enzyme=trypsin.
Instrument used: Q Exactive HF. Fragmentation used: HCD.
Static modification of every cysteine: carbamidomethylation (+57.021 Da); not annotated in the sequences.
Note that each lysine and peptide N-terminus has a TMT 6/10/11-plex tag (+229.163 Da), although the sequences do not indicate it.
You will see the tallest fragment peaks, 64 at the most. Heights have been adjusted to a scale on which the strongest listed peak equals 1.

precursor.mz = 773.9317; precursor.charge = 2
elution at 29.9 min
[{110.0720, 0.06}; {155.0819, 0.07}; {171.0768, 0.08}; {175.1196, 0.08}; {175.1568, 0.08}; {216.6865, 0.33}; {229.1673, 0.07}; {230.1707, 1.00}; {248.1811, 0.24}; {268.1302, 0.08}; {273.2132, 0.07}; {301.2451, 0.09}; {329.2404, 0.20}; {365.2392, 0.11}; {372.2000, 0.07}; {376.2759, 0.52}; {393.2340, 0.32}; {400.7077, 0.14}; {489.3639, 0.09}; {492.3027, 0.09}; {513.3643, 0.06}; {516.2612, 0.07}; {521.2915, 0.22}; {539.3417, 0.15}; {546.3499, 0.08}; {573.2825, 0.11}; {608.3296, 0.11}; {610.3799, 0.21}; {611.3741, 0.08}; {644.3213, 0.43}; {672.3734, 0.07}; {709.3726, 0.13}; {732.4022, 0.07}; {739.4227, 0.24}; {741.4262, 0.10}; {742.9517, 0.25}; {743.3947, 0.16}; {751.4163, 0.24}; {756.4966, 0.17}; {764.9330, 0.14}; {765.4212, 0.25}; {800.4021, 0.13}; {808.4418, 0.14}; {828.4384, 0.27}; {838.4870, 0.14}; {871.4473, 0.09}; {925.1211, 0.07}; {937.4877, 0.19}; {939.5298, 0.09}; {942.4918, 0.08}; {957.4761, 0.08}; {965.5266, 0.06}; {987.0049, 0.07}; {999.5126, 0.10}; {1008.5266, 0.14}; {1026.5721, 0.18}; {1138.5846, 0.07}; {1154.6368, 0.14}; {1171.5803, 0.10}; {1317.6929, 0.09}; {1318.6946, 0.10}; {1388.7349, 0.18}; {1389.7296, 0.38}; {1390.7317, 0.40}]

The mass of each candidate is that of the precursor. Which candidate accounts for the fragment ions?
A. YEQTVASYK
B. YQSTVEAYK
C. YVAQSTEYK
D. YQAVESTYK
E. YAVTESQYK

Answer: B

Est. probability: 99%
Peak annotations: 230.1707 = tag ion; 365.2392 = a1; 376.2759 = y1; 393.2340 = b1; 521.2915 = b2; 539.3417 = y2; 608.3296 = b3; 610.3799 = y3; 709.3726 = b4; 739.4227 = y4; 764.9330 = parent-18(2+); 765.4212 = parent-17(2+); 808.4418 = b5; 838.4870 = y5; 937.4877 = b6; 939.5298 = y6; 1008.5266 = b7; 1026.5721 = y7; 1154.6368 = y8; 1171.5803 = b8